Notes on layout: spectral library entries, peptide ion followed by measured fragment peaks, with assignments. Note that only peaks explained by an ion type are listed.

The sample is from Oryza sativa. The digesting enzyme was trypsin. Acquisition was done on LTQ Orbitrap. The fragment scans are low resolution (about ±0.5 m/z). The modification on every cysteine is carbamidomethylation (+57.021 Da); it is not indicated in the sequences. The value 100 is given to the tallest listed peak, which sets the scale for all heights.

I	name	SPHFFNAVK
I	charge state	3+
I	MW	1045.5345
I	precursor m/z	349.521
"mass","Height","label"
"120.18","23","F immonium"
"129.14","28","y1-H2O"
"147.15","30","y1"
"216.16","9","y4++"
"235.37","14","b4++"
"246.31","20","y2"
"289.80","24","y5++"
"304.14","26","b3-H2O"
"308.69","38","b5++"
"317.24","87","y3"
"322.32","41","b3"
"363.50","54","y6++"
"366.11","36","b6++"
"401.20","10","b7++"
"431.36","100","y4"
"480.25","60","y8++"
//
Conf.: 0.99

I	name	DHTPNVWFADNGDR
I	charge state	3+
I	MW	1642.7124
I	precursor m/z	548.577
"mass","Height","label"
"283.21","5","b5++"
"332.70","6","b6++"
"347.22","11","y3"
"388.67","6","y7-H2O++"
"397.78","44","y7++"
"425.60","77","b7++"
"461.10","20","y4"
"490.69","71","y8++"
"499.08","70","b8++"
"525.63","8","b9-H2O++"
"531.18","9","y9-H2O++"
"534.82","100","b9++"
"576.40","76","y5"
"577.37","8","y5 13C"
"647.27","100","y6"
"648.25","7","y6 13C"
"649.49","11","b11++"
"664.24","52","b6"
"794.32","98","y7"
"795.48","6","y7 13C"
"850.36","52","b7"
"851.29","6","b7 13C"
"980.38","11","y8"
"997.45","5","b8"
//
Conf.: 0.99

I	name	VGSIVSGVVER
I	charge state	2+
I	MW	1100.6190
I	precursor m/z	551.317
"mass","Height","label"
"175.00","3","y1"
"226.24","3","b3-H2O"
"244.09","3","b3"
"304.31","6","y2"
"329.21","8","a4"
"339.15","14","b4-H2O"
"357.07","12","b4"
"403.31","17","y3"
"438.14","19","b5-H2O"
"456.23","18","b5"
"457.29","1","b5 13C"
"464.42","35","y9-H2O++"
"502.33","8","y4"
"525.24","21","b6-H2O"
"526.17","2","b6-H2O 13C"
"559.43","10","y5"
"582.25","4","b7-H2O"
"600.35","2","b7"
"628.26","2","y6-H2O"
"646.42","100","y6"
"647.42","11","y6 13C"
"681.29","6","b8-H2O"
"699.33","7","b8"
"745.46","80","y7"
"746.43","11","y7 13C"
"780.40","3","b9-H2O"
"798.38","3","b9"
"858.54","9","y8"
"945.48","4","y9"
"1002.56","3","y10"
//
Conf.: 0.99

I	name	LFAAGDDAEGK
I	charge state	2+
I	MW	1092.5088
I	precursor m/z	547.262
"mass","Height","label"
"204.03","2","y2"
"233.08","12","a2"
"261.02","19","b2"
"332.10","12","b3"
"375.21","4","a4"
"403.02","9","b4"
"417.23","3","y9++"
"460.33","4","b5"
"490.65","3","y10++"
"519.32","2","y5"
"538.03","18","precursor-H2O++"
"575.19","1","b6"
"616.03","2","y6-H2O"
"634.21","5","y6"
"691.23","37","y7"
"692.33","1","y7 13C"
"762.35","26","y8"
"833.27","100","y9"
"834.22","4","y9 13C"
"890.18","6","b9"
"980.32","2","y10"
//
Conf.: 0.99

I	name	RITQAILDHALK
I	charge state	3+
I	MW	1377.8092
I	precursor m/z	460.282
"mass","Height","label"
"234.87","8","y4++"
"285.99","32","b5++"
"348.75","19","y6++"
"405.43","13","y7++"
"468.35","5","y4"
"499.25","26","b4"
"500.40","5","b4 13C"
"524.96","10","b9++"
"560.52","36","b10++"
"565.25","3","y5-H2O"
"570.28","100","b5"
"571.41","19","b5 13C"
"583.29","37","y5"
"584.23","5","y5 13C"
"616.71","36","b11++"
"683.43","32","b6"
"684.32","8","b6 13C"
"696.32","79","y6"
"697.30","17","y6 13C"
"796.46","3","b7"
"809.41","9","y7"
//
Conf.: 0.99

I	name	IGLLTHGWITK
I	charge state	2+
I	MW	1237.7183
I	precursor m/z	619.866
"mass","Height","label"
"248.19","9","y2"
"361.42","13","y3"
"369.32","16","a4"
"478.33","15","y8++"
"534.95","43","y9++"
"563.46","72","y10++"
"604.37","45","y5"
"610.72","100","precursor-H2O++"
"635.29","13","b6"
"723.37","8","y6-H2O"
"741.39","62","y6"
"742.41","10","y6 13C"
"824.39","7","y7-H2O"
"842.55","92","y7"
"843.47","10","y7 13C"
"878.46","20","b8"
"955.66","37","y8"
"956.68","9","y8 13C"
"991.60","38","b9"
"1074.59","22","b10-H2O"
"1092.79","35","b10"
//
Conf.: 0.99